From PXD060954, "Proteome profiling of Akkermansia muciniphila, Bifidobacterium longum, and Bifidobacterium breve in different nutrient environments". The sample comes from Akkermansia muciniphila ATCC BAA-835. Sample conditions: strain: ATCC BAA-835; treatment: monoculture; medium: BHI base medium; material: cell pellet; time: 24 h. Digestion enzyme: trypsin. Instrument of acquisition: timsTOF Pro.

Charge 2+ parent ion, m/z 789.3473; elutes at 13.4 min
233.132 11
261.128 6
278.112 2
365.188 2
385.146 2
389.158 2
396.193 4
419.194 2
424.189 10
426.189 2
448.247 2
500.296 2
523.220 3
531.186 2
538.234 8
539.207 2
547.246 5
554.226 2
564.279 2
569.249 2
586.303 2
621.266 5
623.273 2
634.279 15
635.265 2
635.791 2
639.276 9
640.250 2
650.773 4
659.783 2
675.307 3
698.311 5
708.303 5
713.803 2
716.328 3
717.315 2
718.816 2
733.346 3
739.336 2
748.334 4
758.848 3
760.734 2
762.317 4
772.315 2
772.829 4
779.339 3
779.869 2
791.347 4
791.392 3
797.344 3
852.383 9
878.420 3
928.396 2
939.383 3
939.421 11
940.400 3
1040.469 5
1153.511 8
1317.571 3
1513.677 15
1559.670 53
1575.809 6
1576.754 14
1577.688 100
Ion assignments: 547.25: y4, 634.28: y5 +S, 852.38: y7 +AF, 939.42: y8 +S, 1040.47: y9 +T, 1317.57: y11 +YN, 261.13: b2 +M[Oxidation]L, 424.19: b3 +Y, 538.23: b4 +N, 639.28: b5 +T, 797.34: b7 +SA, 569.25: y10-NH3^2+, 650.77: y11-NH3^2+, 621.27: b5-H2O, 708.30: b6-H2O, 733.35: b7-CH4SO, 779.34: b7-H2O, 233.13: a2, 396.19: a3, 1577.69: p
Plausible peptides:
  M[Oxidation]LYNTSAFSEQDR - very high, 99%
Mods: oxidation on M1 | Molecular formula: C66H100N18O25S | Error: -1.7 ppm | Intensity explained: 54% | Organism: Akkermansia muciniphila | Stretches of unproven order: M1-L2, E10-R13